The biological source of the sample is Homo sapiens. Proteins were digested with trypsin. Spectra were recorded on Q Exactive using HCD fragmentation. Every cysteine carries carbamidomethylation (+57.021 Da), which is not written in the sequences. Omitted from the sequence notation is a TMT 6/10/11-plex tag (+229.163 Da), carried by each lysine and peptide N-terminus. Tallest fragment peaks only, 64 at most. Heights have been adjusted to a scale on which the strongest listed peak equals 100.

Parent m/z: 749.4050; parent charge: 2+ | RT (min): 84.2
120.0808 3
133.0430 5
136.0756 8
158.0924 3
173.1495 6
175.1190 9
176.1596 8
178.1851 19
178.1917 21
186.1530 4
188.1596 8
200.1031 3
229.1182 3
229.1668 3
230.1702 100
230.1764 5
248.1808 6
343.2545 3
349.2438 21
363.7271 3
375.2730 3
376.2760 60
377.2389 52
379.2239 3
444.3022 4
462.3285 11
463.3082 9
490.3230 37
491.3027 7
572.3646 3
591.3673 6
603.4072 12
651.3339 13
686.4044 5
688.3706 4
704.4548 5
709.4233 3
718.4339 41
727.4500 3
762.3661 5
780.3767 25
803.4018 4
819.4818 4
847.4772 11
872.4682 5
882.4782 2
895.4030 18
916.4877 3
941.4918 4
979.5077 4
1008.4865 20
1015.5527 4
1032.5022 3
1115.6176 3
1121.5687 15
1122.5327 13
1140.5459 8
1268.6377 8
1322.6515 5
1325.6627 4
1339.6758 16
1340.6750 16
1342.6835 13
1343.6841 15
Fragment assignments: 376.2760 is y(1) +K, 491.3027 is y(2) +D, 651.3339 is y(3) +C, 780.3767 is y(4) +E, 895.4030 is y(5) +D, 1008.4865 is y(6) +L, 1121.5687 is y(7) +I, 377.2389 is b(1) +F, 490.3230 is b(2) +I, 603.4072 is b(3) +L, 718.4339 is b(4) +D, 847.4772 is b(5) +E, 1122.5327 is b(7) +CD, 762.3661 is y(4)-H2O, 349.2438 is a(1), 462.3285 is a(2), 819.4818 is a(5), 229.1182 is int(LD), 120.0808 is immonium F, 133.0430 is immonium C(cam), 230.1702 is tag ion
Candidate sequences:
  FILDECDK, 0.99
Error: +0.3 ppm
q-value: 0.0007
Taxon: Homo sapiens
Measured neutral mass: 1496.795 Da
Specificity: one end was not made by the enzyme
Residues the ladder does not order: none